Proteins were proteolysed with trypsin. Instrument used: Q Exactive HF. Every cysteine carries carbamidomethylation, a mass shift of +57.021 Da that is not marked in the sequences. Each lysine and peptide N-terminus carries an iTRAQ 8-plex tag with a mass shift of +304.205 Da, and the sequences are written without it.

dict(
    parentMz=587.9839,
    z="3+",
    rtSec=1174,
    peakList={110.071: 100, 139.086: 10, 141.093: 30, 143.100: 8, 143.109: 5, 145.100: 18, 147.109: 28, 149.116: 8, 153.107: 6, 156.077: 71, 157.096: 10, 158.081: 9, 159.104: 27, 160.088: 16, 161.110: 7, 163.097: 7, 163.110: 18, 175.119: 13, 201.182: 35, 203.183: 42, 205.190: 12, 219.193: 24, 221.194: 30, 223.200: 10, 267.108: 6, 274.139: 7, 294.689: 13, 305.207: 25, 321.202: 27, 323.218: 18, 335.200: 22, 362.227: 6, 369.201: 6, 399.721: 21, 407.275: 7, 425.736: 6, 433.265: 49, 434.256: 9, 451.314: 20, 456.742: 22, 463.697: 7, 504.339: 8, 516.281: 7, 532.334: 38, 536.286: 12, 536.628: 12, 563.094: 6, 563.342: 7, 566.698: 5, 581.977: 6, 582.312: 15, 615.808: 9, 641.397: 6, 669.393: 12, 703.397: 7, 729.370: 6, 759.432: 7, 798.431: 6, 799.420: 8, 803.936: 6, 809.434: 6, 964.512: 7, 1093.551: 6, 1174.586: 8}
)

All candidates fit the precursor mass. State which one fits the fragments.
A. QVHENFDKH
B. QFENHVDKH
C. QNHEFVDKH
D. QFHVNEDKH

Option: A; peptide: QVHENFDKH. The matched b and y ions number 15 for A, 6 for B, 6 for C and 6 for D.

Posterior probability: 99%
What each peak is:
110.071,imm. H
156.077,y1
433.265,b1
532.334,b2
456.742,b5²⁺
335.200,b3²⁺
399.721,b4²⁺
582.312,prec-NH3³⁺
294.689,y2²⁺
669.393,b3
615.808,y7²⁺
504.339,a2
703.397,y3
964.512,y5
803.936,b8²⁺
798.431,b4
425.736,y4²⁺
1093.551,y6
581.977,prec-H2O³⁺
267.108,int(HE)
809.434,int(NFDK)
641.397,a3